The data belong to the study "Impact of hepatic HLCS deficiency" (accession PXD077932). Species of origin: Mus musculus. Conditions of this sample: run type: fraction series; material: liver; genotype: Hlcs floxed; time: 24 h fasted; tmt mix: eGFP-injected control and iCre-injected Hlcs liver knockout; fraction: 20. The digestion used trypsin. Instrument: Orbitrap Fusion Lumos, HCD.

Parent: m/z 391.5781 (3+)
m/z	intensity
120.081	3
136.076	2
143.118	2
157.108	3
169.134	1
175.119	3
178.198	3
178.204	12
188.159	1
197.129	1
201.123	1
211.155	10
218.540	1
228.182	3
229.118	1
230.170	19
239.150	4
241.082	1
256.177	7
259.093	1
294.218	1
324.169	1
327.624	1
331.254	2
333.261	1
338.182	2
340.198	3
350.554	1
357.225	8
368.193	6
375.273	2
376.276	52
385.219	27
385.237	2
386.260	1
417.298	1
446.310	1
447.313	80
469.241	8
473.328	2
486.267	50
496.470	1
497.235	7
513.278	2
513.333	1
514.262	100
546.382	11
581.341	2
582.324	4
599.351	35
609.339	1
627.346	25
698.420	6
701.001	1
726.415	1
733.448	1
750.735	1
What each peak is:
| m/z | ion |
|---|---|
| 514.262 | b4 |
| 447.313 | y2 |
| 376.276 | y1 |
| 486.267 | a4 |
| 599.351 | a5 |
| 385.219 | b3 |
| 627.346 | b5 |
| 230.170 | cleaved tag |
| 546.382 | y3 |
| 357.225 | a3 |
| 256.177 | b2 |
| 497.235 | b4-17 |
| 368.193 | b3-17 |
| 698.420 | a6 |
| 239.150 | b2-17 |
| 228.182 | a2 |
| 120.081 | b2-17(2+) |
| 259.093 | internal EE |
| 201.123 | internal VE-28 |
| 229.118 | internal VE |
| 241.082 | internal EE-18 |
| 726.415 | b6 |
| 609.339 | b5-18 |
Candidate peptides:
1. RVEELVAK[TMT6plex] [99%]
Formula: C49[13C]4H94N13[15N]O15 | Precursor mass error: -0.2 ppm | Matched intensity: 84% | Bond coverage: 6 of 7 | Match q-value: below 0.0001 | Protein match: Arginine and glutamate-rich protein 1 (Arglu1, Q3UL36) | Residues: 131-138